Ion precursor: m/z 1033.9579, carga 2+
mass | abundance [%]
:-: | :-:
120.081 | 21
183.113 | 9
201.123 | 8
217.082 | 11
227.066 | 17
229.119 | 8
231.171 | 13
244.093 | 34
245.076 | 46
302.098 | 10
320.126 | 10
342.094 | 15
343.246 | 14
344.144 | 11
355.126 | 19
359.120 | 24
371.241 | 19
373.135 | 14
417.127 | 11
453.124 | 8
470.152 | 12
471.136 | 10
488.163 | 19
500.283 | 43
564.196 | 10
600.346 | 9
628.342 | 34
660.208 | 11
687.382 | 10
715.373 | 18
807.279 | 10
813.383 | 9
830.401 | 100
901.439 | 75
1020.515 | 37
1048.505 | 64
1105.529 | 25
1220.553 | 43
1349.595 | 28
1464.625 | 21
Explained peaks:
  120.081 imm F
  201.123 internal EV-CO
  217.082 internal DE-CO
  227.066 internal DE-H2O
  229.119 internal EV
  231.171 y2
  244.093 internal DQ
  245.076 internal DE
  302.098 internal GDE
  320.126 internal FGD
  343.246 a3
  344.144 internal DEV
  355.126 internal EDQ-H2O
  359.120 internal DQD
  371.241 b3
  373.135 internal EDQ
  417.127 internal GDED
  488.163 internal DEDQ
  500.283 b4
  600.346 a5
  628.342 b5
  687.382 a6
  715.373 b6
  830.401 b7
  901.439 b8
  1020.515 a9
  1048.505 b9
  1105.529 b10
  1220.553 b11
  1349.595 b12
  1464.625 b13
Peptide call: RTIEQSDAFGDEDQDEVL
Est. probability: 0.99
Precursor error: -3.1 ppm
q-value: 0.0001
Termini: one end was not made by the enzyme

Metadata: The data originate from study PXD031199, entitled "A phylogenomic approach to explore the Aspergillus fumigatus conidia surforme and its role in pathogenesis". Sample details: material: conidial surface peptides (trypsin shaving); medium: potato dextrose agar. Proteolysis: trypsin. What were the spectra measured on? Q Exactive HF.